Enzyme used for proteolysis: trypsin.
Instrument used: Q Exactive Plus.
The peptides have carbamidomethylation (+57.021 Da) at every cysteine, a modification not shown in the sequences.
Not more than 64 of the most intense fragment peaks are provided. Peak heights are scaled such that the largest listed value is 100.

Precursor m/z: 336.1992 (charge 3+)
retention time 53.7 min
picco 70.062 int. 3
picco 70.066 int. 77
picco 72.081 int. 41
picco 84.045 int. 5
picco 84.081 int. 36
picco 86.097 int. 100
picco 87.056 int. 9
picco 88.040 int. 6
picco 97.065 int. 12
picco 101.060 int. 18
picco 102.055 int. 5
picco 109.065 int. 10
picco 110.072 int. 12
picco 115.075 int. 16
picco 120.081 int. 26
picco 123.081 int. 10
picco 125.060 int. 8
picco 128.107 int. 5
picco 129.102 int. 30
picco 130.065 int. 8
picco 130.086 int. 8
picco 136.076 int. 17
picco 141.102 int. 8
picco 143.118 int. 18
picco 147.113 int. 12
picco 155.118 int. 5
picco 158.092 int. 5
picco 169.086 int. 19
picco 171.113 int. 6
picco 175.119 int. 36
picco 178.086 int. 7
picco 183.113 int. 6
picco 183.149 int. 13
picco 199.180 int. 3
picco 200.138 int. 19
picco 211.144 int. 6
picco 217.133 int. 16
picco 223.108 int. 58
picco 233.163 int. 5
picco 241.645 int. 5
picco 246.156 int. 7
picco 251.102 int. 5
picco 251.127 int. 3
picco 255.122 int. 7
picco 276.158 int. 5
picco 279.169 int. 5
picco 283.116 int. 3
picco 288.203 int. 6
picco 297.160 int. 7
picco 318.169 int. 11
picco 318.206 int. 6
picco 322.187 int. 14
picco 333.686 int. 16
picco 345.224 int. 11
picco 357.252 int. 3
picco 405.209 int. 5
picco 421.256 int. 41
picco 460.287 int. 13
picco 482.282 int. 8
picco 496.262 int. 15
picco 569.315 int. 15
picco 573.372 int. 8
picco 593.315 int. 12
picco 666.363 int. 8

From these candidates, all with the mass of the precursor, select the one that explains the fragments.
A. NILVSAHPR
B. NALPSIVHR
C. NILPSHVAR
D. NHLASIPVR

NILPSHVAR, listed as C.

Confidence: 99%
Interpreted peaks: 175.119 = y1 | 246.156 = y2 | 345.224 = y3 | 482.282 = y4 | 241.645 = y4 2+ | 569.315 = y5 | 666.363 = y6 | 333.686 = y6 2+ | 158.092 = y1-NH3 | 276.158 = y5-H2O 2+ | 87.056 = a1 | 200.138 = a2 | 70.066 = imm(P) | 72.081 = imm(V) | 86.097 = imm(L/I) | 110.072 = imm(H)